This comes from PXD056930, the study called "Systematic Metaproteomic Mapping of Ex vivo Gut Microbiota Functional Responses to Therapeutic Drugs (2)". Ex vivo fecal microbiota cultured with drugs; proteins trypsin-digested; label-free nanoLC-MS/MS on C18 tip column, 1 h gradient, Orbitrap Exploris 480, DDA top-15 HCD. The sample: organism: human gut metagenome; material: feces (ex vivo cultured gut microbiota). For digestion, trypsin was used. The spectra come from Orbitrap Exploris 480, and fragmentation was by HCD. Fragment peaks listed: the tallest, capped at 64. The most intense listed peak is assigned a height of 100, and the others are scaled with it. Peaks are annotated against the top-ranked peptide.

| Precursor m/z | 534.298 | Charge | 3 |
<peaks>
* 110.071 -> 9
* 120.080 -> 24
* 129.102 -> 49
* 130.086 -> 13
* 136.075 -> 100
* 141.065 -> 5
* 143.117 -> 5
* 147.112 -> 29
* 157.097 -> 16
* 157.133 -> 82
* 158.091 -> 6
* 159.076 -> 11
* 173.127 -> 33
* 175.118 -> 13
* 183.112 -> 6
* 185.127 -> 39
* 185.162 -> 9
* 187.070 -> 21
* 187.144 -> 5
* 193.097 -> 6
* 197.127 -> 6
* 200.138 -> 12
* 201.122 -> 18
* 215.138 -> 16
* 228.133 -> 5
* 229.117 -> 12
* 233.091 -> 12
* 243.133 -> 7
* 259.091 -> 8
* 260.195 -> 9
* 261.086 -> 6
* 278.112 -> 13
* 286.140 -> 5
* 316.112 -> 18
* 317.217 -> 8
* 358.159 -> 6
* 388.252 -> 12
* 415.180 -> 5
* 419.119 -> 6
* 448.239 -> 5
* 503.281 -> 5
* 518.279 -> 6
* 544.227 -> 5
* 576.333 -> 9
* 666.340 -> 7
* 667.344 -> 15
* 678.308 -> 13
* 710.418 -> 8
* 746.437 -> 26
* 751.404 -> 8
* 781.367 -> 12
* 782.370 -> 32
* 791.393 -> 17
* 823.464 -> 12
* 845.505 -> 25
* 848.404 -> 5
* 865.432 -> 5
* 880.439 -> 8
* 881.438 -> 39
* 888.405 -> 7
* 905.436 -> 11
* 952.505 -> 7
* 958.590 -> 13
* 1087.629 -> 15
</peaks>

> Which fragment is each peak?
129.102	a2+
130.086	y1-NH3+
147.112	y1+
157.097	b2+
200.138	y2-H2O+
201.122	y2-NH3+
286.140	b3+
316.112	GEE internal
358.159	EEV internal
415.180	b4+
448.239	y4+
576.333	y5+
746.437	y7+
751.404	y14++
845.505	y8+
958.590	y9+
1087.629	y10+

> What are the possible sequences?
VGEEVEIVGIKETAK (very high, 99%)
Another precursor seems to contribute: ALVDYDAGLK (2+), giving b2+ 185.127, y2+ 260.195, y3+ 317.217, y4+ 388.252, y5+ 503.281, y6+ 666.340, y7+ 781.367, y8+ 880.439